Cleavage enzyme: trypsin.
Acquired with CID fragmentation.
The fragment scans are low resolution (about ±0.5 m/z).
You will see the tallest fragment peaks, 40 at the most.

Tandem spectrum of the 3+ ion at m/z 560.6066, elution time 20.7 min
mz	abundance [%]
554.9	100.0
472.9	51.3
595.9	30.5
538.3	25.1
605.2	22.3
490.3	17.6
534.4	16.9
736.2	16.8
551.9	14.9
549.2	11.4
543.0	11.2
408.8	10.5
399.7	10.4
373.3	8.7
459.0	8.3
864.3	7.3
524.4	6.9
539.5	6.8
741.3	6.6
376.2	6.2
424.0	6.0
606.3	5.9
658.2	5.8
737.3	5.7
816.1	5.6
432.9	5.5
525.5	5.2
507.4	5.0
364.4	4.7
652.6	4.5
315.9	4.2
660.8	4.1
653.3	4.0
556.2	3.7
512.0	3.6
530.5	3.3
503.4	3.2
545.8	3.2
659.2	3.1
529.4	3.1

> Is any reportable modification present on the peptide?
Yes. Modification list: a TMT 6/10/11-plex tag on the N-terminus, carbamidomethylation on C2 and a TMT 6/10/11-plex tag on K10.

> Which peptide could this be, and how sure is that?
(tmt)-MC(cam)HSAQMDNK(tmt)
Match probability: 99%

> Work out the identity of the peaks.
b4++	373.3
y1	376.2
b5-H2O++	399.7
b5++	408.8
y5++	432.9
b6++	472.9
y2	490.3
b7++	538.3
b8++	595.9
y3	605.2
y3 13C	606.3
b9++	652.6
b3	658.2
b3 13C	659.2
y4	736.2
y4 13C	737.3
b5	816.1
y5	864.3

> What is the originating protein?
Nuclear receptor coactivator 7 (Ncoa7, Q6DFV7), residues 616 to 625.